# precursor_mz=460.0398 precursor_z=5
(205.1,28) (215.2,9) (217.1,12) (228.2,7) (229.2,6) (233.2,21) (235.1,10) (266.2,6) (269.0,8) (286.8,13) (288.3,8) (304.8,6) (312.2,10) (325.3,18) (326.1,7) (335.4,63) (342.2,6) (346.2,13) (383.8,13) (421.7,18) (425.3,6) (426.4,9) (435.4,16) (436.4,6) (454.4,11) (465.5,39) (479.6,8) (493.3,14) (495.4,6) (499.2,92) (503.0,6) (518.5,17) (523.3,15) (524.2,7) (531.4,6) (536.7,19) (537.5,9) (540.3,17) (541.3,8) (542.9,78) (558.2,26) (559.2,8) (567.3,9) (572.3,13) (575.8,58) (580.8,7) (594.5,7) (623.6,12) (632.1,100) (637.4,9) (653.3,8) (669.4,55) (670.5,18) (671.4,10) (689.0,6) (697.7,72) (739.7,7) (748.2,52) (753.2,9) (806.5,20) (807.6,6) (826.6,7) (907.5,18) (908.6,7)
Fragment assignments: 288.3 y2 +IR, 435.4 y3 +F, 572.3 y4 +H, 286.8 y4(2+), 669.4 y5 +P, 335.4 y5(2+), 806.5 y6 +H, 907.5 y7 +T, 454.4 y7(2+), 518.5 y8(2+) +K, 632.1 y10(2+) +LN, 697.7 y11(2+) +M, 465.5 y11(3+), 748.2 y12(2+) +T, 499.2 y12(3+), 542.9 y13(3+) +M, 217.1 b2 +ES, 558.2 b5 +LNN, 312.2 b3-H2O, 540.3 b5-H2O, 653.3 b6-H2O, 575.8 y9(2+) or b15(3+), 436.4 y3 M+1, 559.2 b5 M+1, 670.5 y5 M+1, 807.6 y6 M+1, 908.6 y7 M+1
Shortlist:
1) ESLNNLMTMLNKTHPHFIR (99%)
Mass error: +0.4 ppm | Share of listed intensity explained: 70% | Bond coverage: 13 of 18 | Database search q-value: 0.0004 | Protein match: Myosin-4 (unc-54, P02566) | Organism: Caenorhabditis elegans

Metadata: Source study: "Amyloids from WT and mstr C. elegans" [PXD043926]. Origin (species): Caenorhabditis elegans. The study profiles the amyloid proteome of Caenorhabditis elegans, comparing wild-type (N2) worms with an mstr strain. Amyloids were enriched from young adult worms and analysed by bottom-up proteomics. The proteins were cleaved with trypsin. Peptides were fragmented with HCD and the spectra were recorded on Orbitrap Fusion Lumos. Expect fragment mass errors of up to 0.5 m/z.